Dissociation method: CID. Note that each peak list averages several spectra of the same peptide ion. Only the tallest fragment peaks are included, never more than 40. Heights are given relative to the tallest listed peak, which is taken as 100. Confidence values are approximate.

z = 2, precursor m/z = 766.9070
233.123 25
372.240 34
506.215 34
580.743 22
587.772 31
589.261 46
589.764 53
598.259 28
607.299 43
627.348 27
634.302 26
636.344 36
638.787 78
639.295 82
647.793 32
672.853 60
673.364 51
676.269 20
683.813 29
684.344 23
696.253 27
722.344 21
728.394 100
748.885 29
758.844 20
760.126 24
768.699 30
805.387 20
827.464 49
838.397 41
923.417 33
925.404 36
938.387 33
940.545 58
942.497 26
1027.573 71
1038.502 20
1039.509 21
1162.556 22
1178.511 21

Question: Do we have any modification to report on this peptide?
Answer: No, none.

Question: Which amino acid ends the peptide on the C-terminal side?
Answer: Arginine, symbol R.

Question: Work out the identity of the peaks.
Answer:
728.394,y6
1027.573,y9
672.853,y12++
940.545,y8
673.364,y12++ M+1
827.464,y7
506.215,b5
627.348,y5
1162.556,b11
805.387,b8

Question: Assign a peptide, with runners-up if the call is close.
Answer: {"STGPYSLVTQQPVR": "firm, 99%"}

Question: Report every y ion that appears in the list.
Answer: y5, y6, y7, y8, y9 and y12.

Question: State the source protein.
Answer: DNA-directed RNA polymerase subunit beta (rpoB, P16023), residues 967 to 980.

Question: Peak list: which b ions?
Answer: b5, b8 and b11.